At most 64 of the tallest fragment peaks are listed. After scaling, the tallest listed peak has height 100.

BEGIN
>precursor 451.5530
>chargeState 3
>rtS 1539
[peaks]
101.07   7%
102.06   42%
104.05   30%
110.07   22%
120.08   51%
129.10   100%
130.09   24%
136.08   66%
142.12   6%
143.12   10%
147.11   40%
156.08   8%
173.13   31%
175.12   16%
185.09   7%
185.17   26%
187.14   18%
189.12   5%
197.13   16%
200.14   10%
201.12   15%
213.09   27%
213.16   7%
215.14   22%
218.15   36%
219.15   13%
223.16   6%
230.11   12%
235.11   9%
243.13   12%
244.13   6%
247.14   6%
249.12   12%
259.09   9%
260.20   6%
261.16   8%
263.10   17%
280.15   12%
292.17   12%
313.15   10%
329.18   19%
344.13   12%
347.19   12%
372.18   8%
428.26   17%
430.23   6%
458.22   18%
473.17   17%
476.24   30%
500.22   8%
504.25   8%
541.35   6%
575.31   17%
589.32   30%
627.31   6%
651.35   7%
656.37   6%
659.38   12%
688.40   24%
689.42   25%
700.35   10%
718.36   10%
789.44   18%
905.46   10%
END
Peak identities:
y1-H2O 129.10
Imm-Y 136.08
Imm-E 102.06
y1 147.11
y2 218.15
y4 476.24
Imm-M 104.05
y5 589.32
y1-NH3 130.09
y3-H2O 329.18
y4-H2O 458.22
int(PDME) 473.17
y2-NH3 201.12
y3 347.19
b2 292.17
int(PDM) 344.13
y2-H2O 200.14
y6-H2O 700.35
y6 718.36
b4 504.25
int(ELE) 372.18
Top candidate: YKPDMELEEAK
Estimated probability: 99%
Runners-up: none
Modified residues: none
Chemical formula: C59H93N13O21S
Theoretical neutral mass: 1351.6330 Da
Mass error: +3.1 ppm
Matched intensity: 49%
From protein: Proteasome subunit beta (LOC116296187, A0A6P8I530)
Protein positions: 184-194

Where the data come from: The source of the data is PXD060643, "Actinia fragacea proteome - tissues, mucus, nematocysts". Biological source: Actinia fragacea. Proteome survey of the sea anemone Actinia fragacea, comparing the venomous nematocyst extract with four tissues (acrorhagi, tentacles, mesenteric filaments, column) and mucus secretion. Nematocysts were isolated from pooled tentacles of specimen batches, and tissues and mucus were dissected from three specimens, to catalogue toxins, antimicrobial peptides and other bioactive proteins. Recorded for this sample: extract: SDT buffer protein extract, trypsin digest. Digestion enzyme: trypsin. Setup: Q Exactive HF, HCD.